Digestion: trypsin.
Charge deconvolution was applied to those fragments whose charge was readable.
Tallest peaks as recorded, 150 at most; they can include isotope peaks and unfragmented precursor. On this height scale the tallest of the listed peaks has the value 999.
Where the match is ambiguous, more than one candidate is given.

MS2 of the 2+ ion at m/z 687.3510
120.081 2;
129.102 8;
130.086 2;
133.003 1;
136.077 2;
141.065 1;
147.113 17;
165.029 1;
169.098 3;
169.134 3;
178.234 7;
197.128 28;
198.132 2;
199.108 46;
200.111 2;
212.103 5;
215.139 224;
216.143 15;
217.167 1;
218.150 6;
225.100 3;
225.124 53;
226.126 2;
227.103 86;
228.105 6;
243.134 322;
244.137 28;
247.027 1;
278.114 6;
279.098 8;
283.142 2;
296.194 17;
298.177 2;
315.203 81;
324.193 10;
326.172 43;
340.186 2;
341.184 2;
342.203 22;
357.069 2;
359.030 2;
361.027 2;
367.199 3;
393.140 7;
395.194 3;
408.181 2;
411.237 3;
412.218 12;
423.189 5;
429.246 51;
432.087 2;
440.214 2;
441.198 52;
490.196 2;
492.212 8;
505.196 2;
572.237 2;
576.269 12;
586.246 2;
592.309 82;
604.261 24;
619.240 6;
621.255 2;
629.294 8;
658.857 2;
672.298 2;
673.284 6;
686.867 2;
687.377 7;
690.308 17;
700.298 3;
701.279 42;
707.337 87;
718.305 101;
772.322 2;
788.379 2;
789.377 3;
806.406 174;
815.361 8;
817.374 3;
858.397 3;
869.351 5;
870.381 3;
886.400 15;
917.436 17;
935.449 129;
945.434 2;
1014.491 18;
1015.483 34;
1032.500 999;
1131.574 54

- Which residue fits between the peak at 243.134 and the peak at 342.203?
  Measured gap 99.069 versus residue mass 99.068: a match to valine (V).

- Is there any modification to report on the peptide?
  None.

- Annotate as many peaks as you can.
  129.102: y(1)-H2O, 130.086: y(1)-NH3, 136.077: immonium Y, 147.113: y(1), 169.098: internal-PA, 169.134: internal-VP-CO, 197.128: internal-VP, 198.132: internal-VP isotope, 199.108: internal-PE-CO, 200.111: internal-PE-CO isotope, 212.103: internal-NP, 215.139: a(2), 216.143: a(2) isotope, 218.150: y(2), 225.124: b(2)-H2O, 226.126: b(2)-H2O isotope, 227.103: internal-PE, 228.105: internal-PE isotope, 243.134: b(2), 244.137: b(2) isotope, 278.114: internal-YN, 279.098: internal-DY, 283.142: internal-NPA, 298.177: y(3)-NH3, 315.203: y(3), 324.193: b(3)-H2O, 326.172: internal-VPE, 342.203: b(3), 393.140: internal-DYN, 395.194: y(7)-NH3 2+, 411.237: y(4)-H2O, 412.218: y(4)-NH3, 429.246: y(4), 441.198: internal-PEVD, 490.196: internal-DYNP, 492.212: internal-VDYN, 592.309: y(5), 604.261: internal-PEVDY, 690.308: y(6)-NH3, 707.337: y(6), 718.305: internal-PEVDYN, 789.377: y(7)-NH3, 806.406: y(7), 917.436: y(8)-H2O, 935.449: y(8), 1014.491: y(9)-H2O, 1015.483: y(9)-NH3, 1032.500: y(9), 1131.574: y(10)

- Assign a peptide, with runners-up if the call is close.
  1. ELVPEVDYNPAK | confident

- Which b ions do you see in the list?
  b2 and b3.